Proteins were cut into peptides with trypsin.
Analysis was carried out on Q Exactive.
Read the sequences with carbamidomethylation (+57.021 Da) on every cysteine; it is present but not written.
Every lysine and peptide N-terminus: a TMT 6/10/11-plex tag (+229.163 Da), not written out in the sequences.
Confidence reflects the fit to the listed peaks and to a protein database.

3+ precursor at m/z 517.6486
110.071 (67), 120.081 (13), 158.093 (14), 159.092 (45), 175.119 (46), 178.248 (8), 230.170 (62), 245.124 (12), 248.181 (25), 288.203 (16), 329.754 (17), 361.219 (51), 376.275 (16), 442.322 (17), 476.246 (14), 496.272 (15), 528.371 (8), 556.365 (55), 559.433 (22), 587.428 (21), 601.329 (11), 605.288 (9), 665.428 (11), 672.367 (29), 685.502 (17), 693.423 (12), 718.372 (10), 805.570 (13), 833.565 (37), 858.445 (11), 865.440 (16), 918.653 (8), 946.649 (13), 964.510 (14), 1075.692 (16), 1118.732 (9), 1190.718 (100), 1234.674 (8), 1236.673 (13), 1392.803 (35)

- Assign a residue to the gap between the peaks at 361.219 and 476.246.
  Between the peaks lies a gap of 115.027, matching aspartate (D), for which the residue mass is 115.027.

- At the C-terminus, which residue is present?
  It is arginine (R).

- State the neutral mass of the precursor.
  It is 1549.924 Da, since (m/z − 1.00728) × 3 gives that value.

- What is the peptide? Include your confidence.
  KVFIEDVSR 0.99

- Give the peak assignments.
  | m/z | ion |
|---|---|
| 120.08 | F immonium |
| 158.09 | y1-NH3 |
| 175.12 | y1 |
| 230.17 | whole tag |
| 245.12 | y2-NH3 |
| 361.22 | y3 |
| 476.25 | y4 |
| 559.43 | a1 |
| 587.43 | b1 |
| 605.29 | y5 |
| 718.37 | y6 |
| 805.57 | a3 |
| 833.57 | b3 |
| 865.44 | y7 |
| 918.65 | a4 |
| 946.65 | b4 |
| 964.51 | y8 |
| 1075.69 | b5 |
| 1190.72 | b6 |

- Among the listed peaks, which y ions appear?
  y1, y3, y4, y5, y6, y7 and y8.

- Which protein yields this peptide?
  Argininosuccinate synthase (ASS1, P00966), residues 58 to 66.

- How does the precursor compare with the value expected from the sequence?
  The m/z calculates to 517.6484, so the error is +0.4 ppm.